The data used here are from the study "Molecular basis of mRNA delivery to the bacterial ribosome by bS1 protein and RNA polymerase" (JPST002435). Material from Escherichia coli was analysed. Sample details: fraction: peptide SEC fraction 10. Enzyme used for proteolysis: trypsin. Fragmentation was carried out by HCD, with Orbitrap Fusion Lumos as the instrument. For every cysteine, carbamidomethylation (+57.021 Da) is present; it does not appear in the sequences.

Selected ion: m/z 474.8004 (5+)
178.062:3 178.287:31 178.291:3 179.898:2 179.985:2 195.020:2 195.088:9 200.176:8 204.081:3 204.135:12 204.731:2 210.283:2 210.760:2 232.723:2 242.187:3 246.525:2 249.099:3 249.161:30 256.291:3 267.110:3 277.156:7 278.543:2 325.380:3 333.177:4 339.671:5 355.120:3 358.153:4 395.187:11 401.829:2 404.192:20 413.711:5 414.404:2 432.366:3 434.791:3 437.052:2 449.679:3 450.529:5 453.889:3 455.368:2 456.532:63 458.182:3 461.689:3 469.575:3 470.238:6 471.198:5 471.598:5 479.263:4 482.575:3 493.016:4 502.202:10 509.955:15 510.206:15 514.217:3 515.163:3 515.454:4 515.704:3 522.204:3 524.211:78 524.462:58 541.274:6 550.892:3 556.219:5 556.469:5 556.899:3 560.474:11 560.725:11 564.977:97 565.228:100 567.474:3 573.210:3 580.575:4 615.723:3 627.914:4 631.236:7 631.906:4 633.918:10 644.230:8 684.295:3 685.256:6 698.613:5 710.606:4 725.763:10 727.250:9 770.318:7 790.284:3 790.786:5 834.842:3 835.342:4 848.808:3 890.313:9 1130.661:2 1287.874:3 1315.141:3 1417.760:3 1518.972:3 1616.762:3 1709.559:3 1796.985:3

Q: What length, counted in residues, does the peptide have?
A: Number of residues: 20.

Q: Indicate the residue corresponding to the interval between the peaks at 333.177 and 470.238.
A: Difference 137.061, in line with histidine (H) (residue mass 137.059).

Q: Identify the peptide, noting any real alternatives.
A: LYGHCAEGDCREDEHAHEGK
Estimated probability: 99%

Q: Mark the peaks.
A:
y2: 204.135
a2: 249.161
b2: 277.156
y3: 333.177
y6(2+): 339.671
internal GHC: 355.120
internal YGH: 358.153
y7-18(2+): 395.187
y7(2+): 404.192
y11(3+): 456.532
y4: 470.238
p-18(5+): 471.198
b9(2+): 502.202
y5: 541.274
y14(3+): 556.899
b10-18(2+): 573.210
y15(3+): 580.575
y16(3+): 633.918
y11(2+): 684.295
y18(3+): 698.613
y13(2+): 770.318
y14(2+): 834.842
y14(2+)+i: 835.342

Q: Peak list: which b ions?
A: b2 and b9.

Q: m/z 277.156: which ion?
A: The m/z 277.156 peak is b2, meaning the first 2 residues (LY), charge 1+.

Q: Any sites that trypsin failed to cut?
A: 1 (after R11).